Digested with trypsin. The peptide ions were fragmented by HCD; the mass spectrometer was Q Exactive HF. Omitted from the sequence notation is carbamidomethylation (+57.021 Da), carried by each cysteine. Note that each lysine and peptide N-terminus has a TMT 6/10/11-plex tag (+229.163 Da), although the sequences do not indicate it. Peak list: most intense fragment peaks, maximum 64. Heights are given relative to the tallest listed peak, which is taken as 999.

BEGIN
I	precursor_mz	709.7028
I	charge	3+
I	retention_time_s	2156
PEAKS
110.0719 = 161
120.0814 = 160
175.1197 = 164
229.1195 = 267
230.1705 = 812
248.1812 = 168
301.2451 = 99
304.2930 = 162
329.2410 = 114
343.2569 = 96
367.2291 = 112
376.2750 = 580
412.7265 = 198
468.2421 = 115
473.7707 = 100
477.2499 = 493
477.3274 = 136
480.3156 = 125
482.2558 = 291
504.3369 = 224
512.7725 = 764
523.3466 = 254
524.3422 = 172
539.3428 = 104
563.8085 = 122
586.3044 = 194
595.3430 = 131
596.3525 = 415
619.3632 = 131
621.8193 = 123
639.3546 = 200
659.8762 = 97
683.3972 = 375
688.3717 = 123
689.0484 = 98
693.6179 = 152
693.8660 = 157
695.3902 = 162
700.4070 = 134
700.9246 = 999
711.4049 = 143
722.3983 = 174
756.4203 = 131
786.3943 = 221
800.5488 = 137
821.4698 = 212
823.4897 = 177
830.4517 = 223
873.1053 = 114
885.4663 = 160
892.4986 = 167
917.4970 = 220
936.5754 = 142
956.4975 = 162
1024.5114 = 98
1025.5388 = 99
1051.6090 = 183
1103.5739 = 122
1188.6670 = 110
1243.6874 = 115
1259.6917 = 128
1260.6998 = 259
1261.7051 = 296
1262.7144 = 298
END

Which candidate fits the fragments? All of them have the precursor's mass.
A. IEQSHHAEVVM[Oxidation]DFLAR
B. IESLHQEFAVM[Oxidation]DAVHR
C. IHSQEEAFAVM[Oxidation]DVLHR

Choice C (IHSQEEAFAVM[Oxidation]DVLHR). Tally of matched b and y ions: 3 for A, 2 for B and 15 for C.

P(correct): 0.99
Fragment ions:
230.1705 tag ion
512.7725 b(7) 2+
477.2499 b(6) 2+
786.3943 y(6)
821.4698 y(7)-CH4SO
639.3546 y(5)
412.7265 b(5) 2+
586.3044 b(8) 2+
722.3983 y(6)-CH4SO
892.4986 y(8)-CH4SO
175.1197 y(1)
695.3902 b(4)
956.4975 y(8)
110.0719 immonium H
885.4663 y(7)
120.0814 immonium F
480.3156 b(2)
688.3717 prec-CH4SO 3+
621.8193 b(9) 2+
1103.5739 y(9)
468.2421 b(6)-H2O 2+
539.3428 a(3)
1024.5114 b(7)
343.2569 b(1)